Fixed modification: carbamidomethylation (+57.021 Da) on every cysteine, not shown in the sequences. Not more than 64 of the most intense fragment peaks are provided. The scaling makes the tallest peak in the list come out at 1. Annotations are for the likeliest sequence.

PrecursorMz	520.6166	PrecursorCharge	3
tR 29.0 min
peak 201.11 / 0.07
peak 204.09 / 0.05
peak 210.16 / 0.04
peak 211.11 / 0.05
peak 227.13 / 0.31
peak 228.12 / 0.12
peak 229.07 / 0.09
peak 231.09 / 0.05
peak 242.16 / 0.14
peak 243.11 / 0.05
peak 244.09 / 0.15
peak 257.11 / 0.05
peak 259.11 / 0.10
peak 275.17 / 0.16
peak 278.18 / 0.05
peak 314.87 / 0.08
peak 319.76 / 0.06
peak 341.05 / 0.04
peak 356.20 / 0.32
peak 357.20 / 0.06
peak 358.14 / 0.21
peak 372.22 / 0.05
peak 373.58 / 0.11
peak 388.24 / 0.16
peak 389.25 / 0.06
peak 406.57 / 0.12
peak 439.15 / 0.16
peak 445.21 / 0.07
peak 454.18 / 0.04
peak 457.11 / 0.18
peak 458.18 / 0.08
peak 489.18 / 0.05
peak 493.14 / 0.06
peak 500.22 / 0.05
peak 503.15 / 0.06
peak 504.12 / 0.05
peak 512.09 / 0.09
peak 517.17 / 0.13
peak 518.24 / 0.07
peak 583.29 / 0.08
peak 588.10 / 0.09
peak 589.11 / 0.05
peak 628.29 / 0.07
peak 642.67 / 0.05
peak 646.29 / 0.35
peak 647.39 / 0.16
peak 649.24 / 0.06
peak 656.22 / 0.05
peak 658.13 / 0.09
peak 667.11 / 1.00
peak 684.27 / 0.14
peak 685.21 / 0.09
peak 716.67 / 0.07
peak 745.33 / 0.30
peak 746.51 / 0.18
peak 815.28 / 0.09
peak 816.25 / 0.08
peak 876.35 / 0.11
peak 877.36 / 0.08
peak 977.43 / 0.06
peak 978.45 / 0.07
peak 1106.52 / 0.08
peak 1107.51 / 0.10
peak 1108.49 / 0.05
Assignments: y11^2 (667.11), y5 (646.29), y6 (745.33), y6 iso1 (746.51), y7^2 or y11-H2O^3 (439.15), y2 (275.17), y5 iso1 (647.39), y3 (388.24), b6 (684.27), y4 (517.17), y7 (876.35), y6^2 (373.58), y4^2 (259.11), b7 (815.28), b5 (583.29), y9 (1106.52), y7 iso1 (877.36), y5-H2O (628.29), y8 (977.43), b2-NH3 (211.11), y2-H2O (257.11), y8^2 (489.18), y4-NH3 (500.22), b2-H2O (210.16), b4 (454.18)
Top hit: KVPEETMVEELKK (almost certain)
PTMs: none
Molecular formula: C68H118N16O23S
Precursor mass error: +0.2 ppm
Intensity explained: 52%
Bond coverage: 9 of 12
Taxon: Bacillus subtilis
Precursor neutral mass: 1558.828 Da
Residues whose order the peaks leave open: K1-V2, P3-E4

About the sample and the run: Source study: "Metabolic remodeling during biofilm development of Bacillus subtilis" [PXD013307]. Species of origin: Bacillus subtilis subsp. subtilis NCIB 3610 = ATCC 6051 = DSM 10. Recorded for this sample: strain: NCIB 3610; material: pellicle biofilm cells; time: 28 h. Proteolysis: trypsin. Dissociation method: HCD. Fragment masses are of low resolution, good to about 0.5 m/z.